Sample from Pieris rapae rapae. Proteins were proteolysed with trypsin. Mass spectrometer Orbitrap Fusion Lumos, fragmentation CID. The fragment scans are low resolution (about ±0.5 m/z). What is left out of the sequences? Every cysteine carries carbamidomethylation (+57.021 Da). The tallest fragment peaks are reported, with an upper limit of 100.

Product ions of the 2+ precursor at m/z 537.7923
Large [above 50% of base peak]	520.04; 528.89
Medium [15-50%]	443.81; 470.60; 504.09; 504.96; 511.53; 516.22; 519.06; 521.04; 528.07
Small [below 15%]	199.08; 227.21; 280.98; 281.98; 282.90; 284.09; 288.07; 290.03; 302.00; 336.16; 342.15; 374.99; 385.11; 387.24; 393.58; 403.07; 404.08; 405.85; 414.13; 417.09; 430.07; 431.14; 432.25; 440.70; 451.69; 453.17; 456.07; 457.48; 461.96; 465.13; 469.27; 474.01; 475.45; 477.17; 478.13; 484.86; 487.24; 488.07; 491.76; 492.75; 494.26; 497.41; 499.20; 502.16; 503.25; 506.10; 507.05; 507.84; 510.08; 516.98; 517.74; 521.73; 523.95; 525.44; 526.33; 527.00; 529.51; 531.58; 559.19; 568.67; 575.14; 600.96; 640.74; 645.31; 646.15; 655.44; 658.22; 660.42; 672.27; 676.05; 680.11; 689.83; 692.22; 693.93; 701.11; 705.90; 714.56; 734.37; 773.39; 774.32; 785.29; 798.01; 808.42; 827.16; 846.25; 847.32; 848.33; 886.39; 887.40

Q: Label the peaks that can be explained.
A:
290.03: y2 +DR
403.07: y3 +L
516.22: y4 +L
645.31: y5 +E
773.39: y6 +Q
886.39: y7 +L
443.81: y7++
559.19: b5
672.27: b6 +L
785.29: b7 +L
284.09: b3-H2O
528.89: precursor-H2O++
646.15: y5 M+1
774.32: y6 M+1

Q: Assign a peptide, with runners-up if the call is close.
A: STLQELLDR
Assignment confidence: secure, 99%

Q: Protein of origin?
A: Tektin (PIBRA_LOCUS2285, A0A9P0T5T9, Pieris brassicae), residues 78 to 86; the same sequence is also encoded elsewhere (other genes: 1).

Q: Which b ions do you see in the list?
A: b5, b6 and b7.

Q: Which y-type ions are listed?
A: y2, y3, y4, y5, y6 and y7.